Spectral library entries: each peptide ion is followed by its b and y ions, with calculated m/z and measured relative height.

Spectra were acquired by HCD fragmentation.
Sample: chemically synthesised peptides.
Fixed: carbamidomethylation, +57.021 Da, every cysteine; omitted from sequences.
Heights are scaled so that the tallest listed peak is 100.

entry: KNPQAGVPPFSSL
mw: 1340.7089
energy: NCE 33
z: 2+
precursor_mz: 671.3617
mass_to_charge: [132.10, 219.13, 243.15, 306.17, 348.20, 396.72, 445.25, 468.26, 518.78, 539.29, 550.29, 596.32, 647.34, 695.38, 792.44, 1036.56, 1123.59]
rel_int: [11, 24, 7, 6, 5, 13, 3, 2, 1, 6, 14, 6, 100, 69, 4, 6, 3]
assignment: ["y(1)", "y(2)", "b(2)", "y(3)", "b(7)++", "b(8)++", "b(9)++", "b(4)", "b(10)++", "b(5)", "y(5)", "b(6)", "y(6)", "b(7)", "b(8)", "b(10)", "b(11)"]

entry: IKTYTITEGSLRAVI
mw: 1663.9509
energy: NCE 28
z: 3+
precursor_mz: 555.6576
mass_to_charge: [132.10, 231.17, 242.19, 304.18, 343.23, 358.23, 360.72, 411.24, 422.75, 458.31, 473.27, 475.76, 506.30, 571.39, 607.34, 658.42, 682.38, 715.45, 717.90, 720.43, 767.44, 776.44, 821.48, 844.49, 945.54, 950.52, 1094.57]
rel_int: [36, 5, 16, 3, 4, 2, 4, 13, 3, 13, 12, 5, 5, 17, 26, 24, 11, 100, 49, 35, 37, 6, 12, 46, 34, 5, 3]
assignment: ["y(1)", "y(2)", "b(2)", "b(5)++", "b(3)", "y(7)++", "b(6)++", "b(7)++", "y(8)++", "y(4)", "y(9)++", "b(8)++", "b(4)", "y(5)", "b(5)", "y(6)", "b(12)++", "y(7)", "b(13)++", "b(6)", "b(14)++", "y(14)++", "b(7)", "y(8)", "y(9)", "b(8)", "b(10)"]

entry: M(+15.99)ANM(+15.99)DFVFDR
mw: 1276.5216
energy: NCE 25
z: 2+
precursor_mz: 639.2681
mass_to_charge: [175.12, 219.08, 290.15, 333.12, 437.21, 473.21, 480.16, 530.23, 536.28, 565.75, 595.19, 683.35, 742.25, 798.38, 841.32, 945.41, 988.39, 1059.46, 1103.42, 1130.49]
rel_int: [23, 56, 27, 19, 100, 3, 12, 30, 55, 7, 10, 36, 8, 45, 11, 35, 3, 55, 3, 14]
assignment: ["y(1)", "b(2)", "y(2)", "b(3)", "y(3)", "y(7)++", "b(4)", "y(8)++", "y(4)", "y(9)++", "b(5)", "y(5)", "b(6)", "y(6)", "b(7)", "y(7)", "b(8)", "y(8)", "b(9)", "y(9)"]

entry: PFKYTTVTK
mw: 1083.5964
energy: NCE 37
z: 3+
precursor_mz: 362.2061
mass_to_charge: [147.11, 245.13, 248.16, 347.23, 373.22, 448.28, 536.29, 549.32, 712.39]
rel_int: [62, 25, 100, 18, 10, 13, 5, 10, 12]
assignment: ["y(1)", "b(2)", "y(2)", "y(3)", "b(3)", "y(4)", "b(4)", "y(5)", "y(6)"]

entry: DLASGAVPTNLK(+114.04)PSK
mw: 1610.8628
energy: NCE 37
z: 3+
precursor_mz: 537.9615
mass_to_charge: [147.11, 229.12, 234.14, 287.17, 300.16, 331.20, 343.71, 387.19, 444.21, 499.79, 515.25, 549.32, 573.34, 614.31, 686.42, 800.46, 901.51, 998.56, 1097.63]
rel_int: [14, 100, 13, 17, 17, 81, 2, 2, 3, 44, 11, 4, 41, 3, 12, 19, 19, 71, 3]
assignment: ["y(1)", "b(2)", "y(2)", "y(4)++", "b(3)", "y(3)", "y(5)++", "b(4)", "b(5)", "y(8)++", "b(6)", "y(9)++", "y(4)", "b(7)", "y(5)", "y(6)", "y(7)", "y(8)", "y(9)"]

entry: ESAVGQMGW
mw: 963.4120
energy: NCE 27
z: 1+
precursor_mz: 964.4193
mass_to_charge: [205.10, 262.12, 288.12, 387.19, 393.16, 444.21, 521.22, 572.27, 578.24, 677.31, 703.31, 748.34, 760.33]
rel_int: [29, 63, 55, 43, 97, 22, 22, 83, 73, 83, 100, 33, 37]
assignment: ["y(1)", "y(2)", "b(3)", "b(4)", "y(3)", "b(5)", "y(4)", "b(6)", "y(5)", "y(6)", "b(7)", "y(7)", "b(8)"]

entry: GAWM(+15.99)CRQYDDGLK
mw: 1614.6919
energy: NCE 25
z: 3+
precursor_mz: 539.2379
mass_to_charge: [129.07, 147.11, 260.20, 315.15, 317.22, 389.66, 432.25, 453.69, 462.18, 497.75, 547.27, 577.77, 651.28, 710.34, 744.32]
rel_int: [18, 7, 1, 5, 7, 2, 5, 2, 4, 6, 5, 28, 59, 4, 100]
assignment: ["b(2)", "y(1)", "y(2)", "b(3)", "y(3)", "b(6)++", "y(4)", "b(7)++", "b(4)", "y(8)++", "y(5)", "y(9)++", "y(10)++", "y(6)", "y(11)++"]